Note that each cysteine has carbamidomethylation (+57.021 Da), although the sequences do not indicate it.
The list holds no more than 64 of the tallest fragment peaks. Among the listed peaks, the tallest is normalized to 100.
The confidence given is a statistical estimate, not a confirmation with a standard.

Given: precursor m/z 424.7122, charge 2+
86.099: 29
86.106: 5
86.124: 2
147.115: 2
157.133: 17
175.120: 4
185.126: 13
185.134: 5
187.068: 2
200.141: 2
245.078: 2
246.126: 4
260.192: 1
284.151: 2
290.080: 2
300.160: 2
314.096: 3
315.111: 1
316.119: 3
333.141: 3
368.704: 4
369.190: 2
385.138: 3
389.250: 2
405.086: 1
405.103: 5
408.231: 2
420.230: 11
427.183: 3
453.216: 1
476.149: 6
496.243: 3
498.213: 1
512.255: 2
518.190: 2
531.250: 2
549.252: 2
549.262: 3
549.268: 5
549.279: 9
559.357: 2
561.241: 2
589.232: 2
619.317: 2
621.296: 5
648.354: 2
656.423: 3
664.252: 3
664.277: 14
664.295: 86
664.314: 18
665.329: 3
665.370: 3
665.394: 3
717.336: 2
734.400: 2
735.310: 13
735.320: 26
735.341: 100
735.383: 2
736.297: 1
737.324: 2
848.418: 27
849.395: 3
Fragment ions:
- 147.115: y1 +K
- 420.230: y3 +CL
- 549.268: y4 +E
- 664.295: y5 +D
- 735.341: y6 +A
- 185.126: b2 +IA
- 300.160: b3 +D
- 589.232: b5 +EC
- 531.250: y4-H2O
- 717.336: y6-H2O
- 157.133: a2
- 561.241: a5
- 848.418: p
- 245.078: int(DE)
- 290.080: int(EC)
- 476.149: int(ADEC)
- 86.099: immonium L/I
Sequence: IADECLK (almost certain, 98%)
Molecular formula: C35H61N9O13S | Monoisotopic mass: 847.4110 Da | Mass error: -1.3 ppm | Explained intensity: 62% | Bond coverage: 6 of 6 | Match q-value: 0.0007 | Protein: Leucine--tRNA ligase (leuS, P56457) | Observed mass: 847.410 Da

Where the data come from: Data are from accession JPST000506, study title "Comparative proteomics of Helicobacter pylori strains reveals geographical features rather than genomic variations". Recorded for this sample: organism: Helicobacter pylori. The sample was digested using trypsin.